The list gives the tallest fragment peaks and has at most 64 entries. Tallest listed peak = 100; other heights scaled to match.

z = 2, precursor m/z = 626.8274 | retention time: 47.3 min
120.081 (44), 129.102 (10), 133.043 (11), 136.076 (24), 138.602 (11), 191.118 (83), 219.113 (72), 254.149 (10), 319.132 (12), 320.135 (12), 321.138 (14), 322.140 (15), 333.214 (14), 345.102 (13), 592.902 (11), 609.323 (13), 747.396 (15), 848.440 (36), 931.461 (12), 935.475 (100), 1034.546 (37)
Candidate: AFVSTGDLESVK (90%)
PTMs: none
Calculated mass: 1251.6347 Da
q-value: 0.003
Source protein: DNA, SC009 (AO090009000471, Q2UU40)
Position in protein: 277-288
Protein's organism: Aspergillus oryzae
Measured neutral mass: 1251.640 Da
Order taken from the database: A1-F2, G6-E9, S10-K12
Labelled peaks: 120.081 -> imm F, 129.102 -> y1-H2O, 191.118 -> a2, 219.113 -> b2, 333.214 -> y3, 747.396 -> y7, 848.440 -> y8, 935.475 -> y9, 1034.546 -> y10

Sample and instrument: The study's record names Lathyrus oleraceus and Aspergillus oryzae RIB40. The study asks how spore inoculum size affects solid-state fermentation of whole yellow pea by Aspergillus oryzae, grown for 7 days. Aqueous extracts of colonized peas from different inoculum sizes were compared by secretome proteomics, alongside enzyme assays, colonization, biomass loss and sporulation. Sample conditions: material: aqueous extract of colonized pea; time: 7 days; medium: whole yellow pea (solid-state fermentation). enzyme=trypsin. The mass spectrometer was Orbitrap Exploris 480.